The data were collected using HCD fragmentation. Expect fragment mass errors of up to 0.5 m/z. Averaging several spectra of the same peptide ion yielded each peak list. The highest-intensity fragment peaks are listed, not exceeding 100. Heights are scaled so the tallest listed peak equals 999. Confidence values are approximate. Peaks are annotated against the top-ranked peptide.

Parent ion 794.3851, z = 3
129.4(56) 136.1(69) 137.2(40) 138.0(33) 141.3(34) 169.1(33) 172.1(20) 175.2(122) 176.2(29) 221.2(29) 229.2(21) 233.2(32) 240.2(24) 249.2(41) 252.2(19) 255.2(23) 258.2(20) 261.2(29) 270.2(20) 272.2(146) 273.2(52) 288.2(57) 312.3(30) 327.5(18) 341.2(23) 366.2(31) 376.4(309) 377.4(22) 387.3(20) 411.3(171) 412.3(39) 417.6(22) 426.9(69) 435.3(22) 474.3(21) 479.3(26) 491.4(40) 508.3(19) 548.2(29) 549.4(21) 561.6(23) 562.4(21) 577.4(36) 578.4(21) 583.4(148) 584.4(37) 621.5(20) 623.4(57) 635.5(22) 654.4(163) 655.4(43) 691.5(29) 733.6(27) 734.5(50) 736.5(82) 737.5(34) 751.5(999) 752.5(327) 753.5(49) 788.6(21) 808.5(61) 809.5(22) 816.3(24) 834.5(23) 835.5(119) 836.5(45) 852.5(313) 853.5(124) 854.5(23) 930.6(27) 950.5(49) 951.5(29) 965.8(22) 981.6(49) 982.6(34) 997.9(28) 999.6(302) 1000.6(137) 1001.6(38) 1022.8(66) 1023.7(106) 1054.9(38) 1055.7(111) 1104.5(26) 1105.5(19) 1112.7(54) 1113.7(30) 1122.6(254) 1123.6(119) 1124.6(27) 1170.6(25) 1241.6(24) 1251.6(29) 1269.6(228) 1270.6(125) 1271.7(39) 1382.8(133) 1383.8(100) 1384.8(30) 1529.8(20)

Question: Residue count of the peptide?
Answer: Its length is 21 residues.

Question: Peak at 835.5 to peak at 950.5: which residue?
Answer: A residue mass of 115.0, that of aspartate (D), matches the observed gap of 115.0.

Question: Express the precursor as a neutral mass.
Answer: Neutral mass: 2380.133 Da; formula: (m/z − 1.00728) × 3.

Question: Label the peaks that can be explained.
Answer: {"y1 +R": 175.2, "y2 +H": 312.3, "y3 +V": 411.3, "y5 +GD": 583.4, "y6 +A": 654.4, "y7 +P": 751.5, "y7^2": 376.4, "y8 +T": 852.5, "y8^2": 426.9, "y9 +F": 999.6, "y10 +L": 1112.7, "b2 +KE": 258.2, "b4 +SY": 508.3, "b5 +D": 623.4, "b6 +L": 736.5, "b7 +V": 835.5, "b8 +D": 950.5, "b10 +GD": 1122.6, "b11 +F": 1269.6, "b11^2": 635.5, "b12 +L": 1382.8, "b13 +F": 1529.8, "y7-H2O": 733.6, "y8-H2O": 834.5, "y9-H2O": 981.6, "b2-H2O": 240.2, "b11-H2O": 1251.6, "imm. Y": 136.1, "y3 M+1": 412.3, "y5 M+1": 584.4, "y6 M+1": 655.4, "b6 M+1": 737.5, "y7 M+1": 752.5, "b7 M+1": 836.5, "y8 M+1": 853.5, "b8 M+1": 951.5, "y9 M+1": 1000.6, "y10 M+1": 1113.7, "b10 M+1": 1123.6, "b11 M+1": 1270.6, "b12 M+1": 1383.8}

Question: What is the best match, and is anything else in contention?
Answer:
1. KESYDLVDGDFLFTPAGDVHR [0.99]

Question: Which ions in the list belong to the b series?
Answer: b2, b4, b5, b6, b7, b8, b10, b11, b12 and b13.